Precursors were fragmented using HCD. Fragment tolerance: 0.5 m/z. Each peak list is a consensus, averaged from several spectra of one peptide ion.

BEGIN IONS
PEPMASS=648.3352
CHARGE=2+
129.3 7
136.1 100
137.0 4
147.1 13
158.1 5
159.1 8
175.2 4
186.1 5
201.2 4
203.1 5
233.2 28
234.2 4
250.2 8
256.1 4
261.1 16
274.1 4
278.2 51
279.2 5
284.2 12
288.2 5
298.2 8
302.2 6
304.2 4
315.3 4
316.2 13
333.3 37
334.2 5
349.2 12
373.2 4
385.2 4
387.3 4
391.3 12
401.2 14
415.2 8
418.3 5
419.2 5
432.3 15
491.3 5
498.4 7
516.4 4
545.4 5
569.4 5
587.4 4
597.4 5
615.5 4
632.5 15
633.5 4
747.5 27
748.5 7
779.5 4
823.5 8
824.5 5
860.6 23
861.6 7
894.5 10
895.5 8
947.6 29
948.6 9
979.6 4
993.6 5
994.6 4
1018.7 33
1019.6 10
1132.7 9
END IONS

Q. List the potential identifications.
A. YNASIDSLVWK
Confidence in the match: 99%

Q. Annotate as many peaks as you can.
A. 147.1 is y1 | 333.3 is y2 | 432.3 is y3 | 545.4 is y4 | 632.5 is y5 | 747.5 is y6 | 860.6 is y7 | 947.6 is y8 | 1018.7 is y9 | 1132.7 is y10 | 278.2 is b2 | 349.2 is b3 | 315.3 is y2-H2O | 316.2 is y2-NH3 | 415.2 is y3-NH3 | 615.5 is y5-NH3 | 261.1 is b2-NH3 | 418.3 is b4-H2O | 419.2 is b4-NH3 | 250.2 is a2 | 159.1 is W immonium | 633.5 is y5 13C | 748.5 is y6 13C | 861.6 is y7 13C | 948.6 is y8 13C | 1019.6 is y9 13C

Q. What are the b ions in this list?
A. b2 and b3.

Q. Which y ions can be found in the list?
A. y1, y2, y3, y4, y5, y6, y7, y8, y9 and y10.